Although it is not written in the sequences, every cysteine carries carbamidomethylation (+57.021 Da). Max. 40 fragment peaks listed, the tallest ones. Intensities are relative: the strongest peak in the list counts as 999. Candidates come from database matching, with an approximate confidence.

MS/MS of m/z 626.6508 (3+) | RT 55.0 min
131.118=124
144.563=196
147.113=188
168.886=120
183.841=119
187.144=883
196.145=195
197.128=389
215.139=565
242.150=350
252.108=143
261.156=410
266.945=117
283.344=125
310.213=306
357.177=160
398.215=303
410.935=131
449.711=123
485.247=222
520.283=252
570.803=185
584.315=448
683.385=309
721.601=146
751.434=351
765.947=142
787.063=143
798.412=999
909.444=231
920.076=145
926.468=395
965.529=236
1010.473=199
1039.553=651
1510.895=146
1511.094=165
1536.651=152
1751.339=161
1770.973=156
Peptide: QLQDDAVRLQSAYAGDK (high, 90%)
Modifications: none
Elemental formula: C79H128N24O29
Precursor mass error: +1.4 ppm
Bond coverage: 5 of 16
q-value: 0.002
Measured neutral mass: 1876.931 Da
Fragment ions:
- 147.113: y1
- 242.150: b2
- 357.177: int(LQD)
- 520.283: b9^2
- 584.315: b10^2
- 909.444: b8-NH3
- 926.468: b8
- 1039.553: b9

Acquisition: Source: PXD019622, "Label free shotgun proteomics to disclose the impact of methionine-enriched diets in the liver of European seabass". Sample: Dicentrarchus labrax. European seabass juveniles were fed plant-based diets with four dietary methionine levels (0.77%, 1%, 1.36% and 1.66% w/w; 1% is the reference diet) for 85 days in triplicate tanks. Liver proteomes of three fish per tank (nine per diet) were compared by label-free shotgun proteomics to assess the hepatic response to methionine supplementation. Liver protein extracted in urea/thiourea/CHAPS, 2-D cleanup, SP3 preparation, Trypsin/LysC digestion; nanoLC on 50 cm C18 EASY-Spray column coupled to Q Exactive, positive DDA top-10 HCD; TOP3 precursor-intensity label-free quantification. Sample conditions: material: liver; time: 85 days of feeding. Digestion protease: trypsin. The mass spectrometer was Q Exactive.